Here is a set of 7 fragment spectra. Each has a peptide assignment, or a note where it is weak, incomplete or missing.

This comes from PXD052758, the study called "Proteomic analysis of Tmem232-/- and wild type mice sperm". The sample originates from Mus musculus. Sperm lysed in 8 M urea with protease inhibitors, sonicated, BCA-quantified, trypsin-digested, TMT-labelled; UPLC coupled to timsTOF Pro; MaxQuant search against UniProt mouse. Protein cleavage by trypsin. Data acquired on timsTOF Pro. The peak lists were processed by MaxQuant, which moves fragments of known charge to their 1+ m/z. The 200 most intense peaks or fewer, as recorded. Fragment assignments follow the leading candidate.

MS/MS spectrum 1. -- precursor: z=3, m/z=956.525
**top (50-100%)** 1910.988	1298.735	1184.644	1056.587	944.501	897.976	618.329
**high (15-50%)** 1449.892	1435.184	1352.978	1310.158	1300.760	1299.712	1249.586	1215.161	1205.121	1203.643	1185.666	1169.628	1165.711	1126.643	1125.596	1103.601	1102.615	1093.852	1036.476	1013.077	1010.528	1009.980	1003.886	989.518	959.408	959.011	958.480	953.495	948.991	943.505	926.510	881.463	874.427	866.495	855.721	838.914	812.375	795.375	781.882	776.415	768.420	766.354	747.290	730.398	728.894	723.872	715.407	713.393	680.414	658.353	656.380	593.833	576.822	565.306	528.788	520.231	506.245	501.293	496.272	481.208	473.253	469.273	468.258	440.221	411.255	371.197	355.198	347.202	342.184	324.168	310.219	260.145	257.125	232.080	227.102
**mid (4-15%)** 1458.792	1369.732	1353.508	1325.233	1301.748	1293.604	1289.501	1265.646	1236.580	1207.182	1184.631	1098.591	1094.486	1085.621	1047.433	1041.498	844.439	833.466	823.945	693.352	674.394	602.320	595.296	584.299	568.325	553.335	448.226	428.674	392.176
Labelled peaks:
ion	m/z
b3-H2O	324.168
b3	342.184
internal-EKP	355.198
b5	618.329
y6-NH3	713.393
y14(2+)	728.894
y6	730.398
y16-H2O(2+)	833.466
b7	844.439
y17-NH3(2+)	897.976
b8	943.505
y9	989.518
b9	1056.587
y10	1102.615
b10	1184.644
y12	1298.735
Candidate: LPMLYPEVIQQVSAPVIASTTQEKPK (confidence 90%)
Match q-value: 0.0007; Source protein: Dual E2 ubiquitin-conjugating enzyme/E3 ubiquitin-protein ligase BIRC6 (Birc6, O88738); Species: Mus musculus

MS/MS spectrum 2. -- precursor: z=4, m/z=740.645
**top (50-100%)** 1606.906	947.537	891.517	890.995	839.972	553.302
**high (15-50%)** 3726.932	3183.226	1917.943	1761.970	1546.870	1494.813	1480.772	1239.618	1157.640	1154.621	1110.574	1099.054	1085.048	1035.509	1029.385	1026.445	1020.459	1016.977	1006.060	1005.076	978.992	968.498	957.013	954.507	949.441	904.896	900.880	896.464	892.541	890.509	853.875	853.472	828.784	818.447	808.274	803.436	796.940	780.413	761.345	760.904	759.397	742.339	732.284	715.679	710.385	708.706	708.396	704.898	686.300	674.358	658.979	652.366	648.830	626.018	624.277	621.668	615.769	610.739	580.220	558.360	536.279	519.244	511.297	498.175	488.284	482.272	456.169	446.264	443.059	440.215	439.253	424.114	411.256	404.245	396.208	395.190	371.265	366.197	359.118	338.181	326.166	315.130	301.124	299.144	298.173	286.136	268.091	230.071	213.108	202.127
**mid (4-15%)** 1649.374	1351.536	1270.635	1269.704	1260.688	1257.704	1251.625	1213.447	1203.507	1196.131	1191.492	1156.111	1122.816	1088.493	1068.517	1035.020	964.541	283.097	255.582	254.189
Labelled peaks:
ion	m/z
b4	440.215
y4	511.297
b5-NH3	536.279
b5	553.302
b6	652.366
y15(2+)	839.972
y16(2+)	890.509
b19(2+)	1035.020
y21(2+)	1154.621
y10	1157.640
y23(2+)	1260.688
y13	1494.813
y16-H2O	1761.970
Candidate: NPDILVGENDLTALSHLHEPAVLHNLK (confidence 90%)
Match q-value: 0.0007; Source protein: Unconventional myosin-Vb (Myo5b, P21271); Species: Mus musculus

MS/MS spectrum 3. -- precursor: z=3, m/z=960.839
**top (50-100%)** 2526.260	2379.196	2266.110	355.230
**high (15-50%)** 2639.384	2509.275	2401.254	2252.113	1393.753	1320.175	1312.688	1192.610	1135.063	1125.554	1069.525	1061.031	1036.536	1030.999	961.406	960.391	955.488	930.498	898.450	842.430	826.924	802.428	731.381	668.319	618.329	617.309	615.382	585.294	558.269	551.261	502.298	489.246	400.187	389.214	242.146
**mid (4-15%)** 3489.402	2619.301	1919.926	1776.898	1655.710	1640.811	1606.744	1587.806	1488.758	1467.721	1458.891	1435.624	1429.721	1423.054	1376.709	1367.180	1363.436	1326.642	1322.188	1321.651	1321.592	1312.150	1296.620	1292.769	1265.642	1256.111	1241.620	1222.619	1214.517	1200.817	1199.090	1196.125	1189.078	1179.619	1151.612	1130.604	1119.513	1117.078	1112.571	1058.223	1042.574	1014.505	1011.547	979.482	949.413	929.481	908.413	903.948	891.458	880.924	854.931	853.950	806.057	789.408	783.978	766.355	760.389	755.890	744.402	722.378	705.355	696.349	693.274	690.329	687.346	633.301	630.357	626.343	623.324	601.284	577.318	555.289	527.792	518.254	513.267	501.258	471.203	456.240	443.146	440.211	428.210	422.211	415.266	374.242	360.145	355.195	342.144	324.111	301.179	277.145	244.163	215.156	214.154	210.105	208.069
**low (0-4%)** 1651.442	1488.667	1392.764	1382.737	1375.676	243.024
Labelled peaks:
ion	m/z
a2	214.154
b2	242.146
y2	244.163
b3	355.230
internal-LFI	374.242
internal-QLF	389.214
internal-VNHA	422.211
internal-QNMP	471.203
y4	489.246
b4	502.298
y9-NH3(2+)	513.267
b5	615.382
y5	617.309
y16(2+)	898.450
y8	929.481
y17(2+)	955.488
y9	1042.574
y19-NH3(2+)	1061.031
y19(2+)	1069.525
y10-NH3	1112.571
y23(2+)	1320.175
y24-NH3(2+)	1375.676
b12	1392.764
y13	1488.758
y14	1587.806
y15-H2O	1640.811
y20	2266.110
y21	2379.196
y22-NH3	2509.275
y22	2526.260
b23-H2O	2619.301
y23	2639.384
Candidate: LQLFIQEVNHAVEETSLQALQNMPK (confidence 99%)
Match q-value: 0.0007; Source protein: Conserved oligomeric Golgi complex subunit 7 (Cog7, Q3UM29); Species: Mus musculus

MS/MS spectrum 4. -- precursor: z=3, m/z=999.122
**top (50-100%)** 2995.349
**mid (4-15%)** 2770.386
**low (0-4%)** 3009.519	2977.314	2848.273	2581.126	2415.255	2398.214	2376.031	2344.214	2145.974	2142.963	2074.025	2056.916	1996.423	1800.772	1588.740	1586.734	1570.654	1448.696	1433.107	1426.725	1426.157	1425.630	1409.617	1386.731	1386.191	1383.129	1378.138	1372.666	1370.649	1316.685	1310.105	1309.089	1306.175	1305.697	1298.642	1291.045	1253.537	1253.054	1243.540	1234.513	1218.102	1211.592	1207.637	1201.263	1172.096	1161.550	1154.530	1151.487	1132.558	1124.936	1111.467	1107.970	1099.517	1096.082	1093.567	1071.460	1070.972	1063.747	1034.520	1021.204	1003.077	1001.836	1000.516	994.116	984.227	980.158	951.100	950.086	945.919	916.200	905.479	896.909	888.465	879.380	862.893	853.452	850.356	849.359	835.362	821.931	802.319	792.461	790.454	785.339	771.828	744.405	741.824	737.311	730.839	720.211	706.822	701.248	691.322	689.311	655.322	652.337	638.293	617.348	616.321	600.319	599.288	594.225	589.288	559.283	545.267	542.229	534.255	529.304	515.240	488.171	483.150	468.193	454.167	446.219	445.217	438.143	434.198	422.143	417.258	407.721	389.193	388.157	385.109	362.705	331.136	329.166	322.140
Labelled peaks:
ion	m/z
y9(2+)	599.288
b6	689.311
b13(2+)	785.339
y6	790.454
b15(2+)	849.359
y7-NH3	888.465
y15-H2O(2+)	896.909
y7	905.479
y8	1034.520
y21(2+)	1291.045
y10	1298.642
b12	1409.617
y12	1426.725
y13	1586.734
y21	2581.126
y24	2848.273
parent	2995.349
Candidate: FPGLC(cam)NYVFSSHC(cam)GATYEDFNIQLR (confidence 60%)

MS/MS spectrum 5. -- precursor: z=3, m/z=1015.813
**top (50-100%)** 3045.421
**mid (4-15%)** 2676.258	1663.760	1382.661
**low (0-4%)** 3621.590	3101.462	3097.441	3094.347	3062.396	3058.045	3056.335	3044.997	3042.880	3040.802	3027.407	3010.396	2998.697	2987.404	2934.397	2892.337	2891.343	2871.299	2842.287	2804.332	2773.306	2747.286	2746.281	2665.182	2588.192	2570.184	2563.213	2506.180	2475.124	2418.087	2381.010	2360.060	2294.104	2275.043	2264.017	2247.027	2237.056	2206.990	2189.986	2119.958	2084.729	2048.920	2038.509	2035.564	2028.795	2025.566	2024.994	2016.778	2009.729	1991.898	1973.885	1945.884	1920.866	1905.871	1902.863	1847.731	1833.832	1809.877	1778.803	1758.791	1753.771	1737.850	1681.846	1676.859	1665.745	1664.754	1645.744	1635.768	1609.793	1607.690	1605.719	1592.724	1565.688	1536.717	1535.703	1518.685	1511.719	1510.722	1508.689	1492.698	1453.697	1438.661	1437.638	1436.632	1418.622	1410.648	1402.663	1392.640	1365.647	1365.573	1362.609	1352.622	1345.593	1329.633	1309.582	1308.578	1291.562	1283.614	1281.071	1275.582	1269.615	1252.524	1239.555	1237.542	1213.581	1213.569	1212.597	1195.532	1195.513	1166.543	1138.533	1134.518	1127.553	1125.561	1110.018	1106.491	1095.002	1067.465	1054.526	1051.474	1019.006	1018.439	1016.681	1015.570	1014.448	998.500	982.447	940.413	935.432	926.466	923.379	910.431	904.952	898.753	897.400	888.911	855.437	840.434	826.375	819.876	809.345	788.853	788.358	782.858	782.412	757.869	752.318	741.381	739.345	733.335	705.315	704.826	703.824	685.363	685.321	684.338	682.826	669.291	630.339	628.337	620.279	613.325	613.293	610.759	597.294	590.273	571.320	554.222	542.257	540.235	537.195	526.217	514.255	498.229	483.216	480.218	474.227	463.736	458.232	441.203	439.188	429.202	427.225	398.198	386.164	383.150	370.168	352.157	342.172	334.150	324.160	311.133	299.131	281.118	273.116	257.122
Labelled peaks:
ion	m/z
b5	386.164
y4-NH3	441.203
y4	458.232
b6	483.216
b7	540.235
y5	571.320
y6	628.337
b18-NH3(2+)	782.858
b19(2+)	819.876
b22(2+)	940.413
b14-H2O	1166.543
b27	2418.087
b28	2475.124
y26	2506.180
y27	2563.213
b29-H2O	2570.184
b29	2588.192
b32	2871.299
Candidate: GEAGAPGVKGESGSPGENGSPGPMGPRGLPGER (confidence 45%)

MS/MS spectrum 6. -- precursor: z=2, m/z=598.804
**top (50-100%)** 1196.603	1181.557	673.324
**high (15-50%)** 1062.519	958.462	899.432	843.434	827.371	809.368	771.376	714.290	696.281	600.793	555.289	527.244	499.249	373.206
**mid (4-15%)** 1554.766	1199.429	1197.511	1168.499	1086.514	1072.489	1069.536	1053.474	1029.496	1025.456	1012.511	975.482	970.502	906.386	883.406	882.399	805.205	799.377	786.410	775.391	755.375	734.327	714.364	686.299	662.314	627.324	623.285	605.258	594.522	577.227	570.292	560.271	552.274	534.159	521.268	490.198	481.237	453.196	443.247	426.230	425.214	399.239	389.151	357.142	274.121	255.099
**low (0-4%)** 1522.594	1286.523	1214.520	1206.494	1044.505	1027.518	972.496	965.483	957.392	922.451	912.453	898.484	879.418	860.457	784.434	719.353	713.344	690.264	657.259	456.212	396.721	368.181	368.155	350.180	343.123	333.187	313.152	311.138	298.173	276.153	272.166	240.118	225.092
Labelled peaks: none
Candidate: no peptide assigned

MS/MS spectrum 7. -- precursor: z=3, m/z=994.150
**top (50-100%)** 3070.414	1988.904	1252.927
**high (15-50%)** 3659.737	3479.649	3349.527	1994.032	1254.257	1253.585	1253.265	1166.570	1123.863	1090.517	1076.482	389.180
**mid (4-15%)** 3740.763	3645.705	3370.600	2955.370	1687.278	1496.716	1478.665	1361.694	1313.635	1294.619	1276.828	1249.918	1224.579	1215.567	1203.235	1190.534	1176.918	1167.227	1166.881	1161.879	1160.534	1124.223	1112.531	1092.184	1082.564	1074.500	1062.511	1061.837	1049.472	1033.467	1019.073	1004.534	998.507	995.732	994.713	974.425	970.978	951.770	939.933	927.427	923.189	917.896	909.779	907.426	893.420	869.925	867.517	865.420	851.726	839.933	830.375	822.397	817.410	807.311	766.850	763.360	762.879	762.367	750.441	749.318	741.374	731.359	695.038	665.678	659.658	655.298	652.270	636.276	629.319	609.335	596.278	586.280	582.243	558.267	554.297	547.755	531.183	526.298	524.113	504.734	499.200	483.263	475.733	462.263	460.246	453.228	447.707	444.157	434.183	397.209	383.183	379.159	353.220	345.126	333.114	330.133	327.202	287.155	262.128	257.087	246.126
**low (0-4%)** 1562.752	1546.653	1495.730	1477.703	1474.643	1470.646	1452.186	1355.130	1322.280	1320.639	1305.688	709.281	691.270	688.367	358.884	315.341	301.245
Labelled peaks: none
Candidate: unknown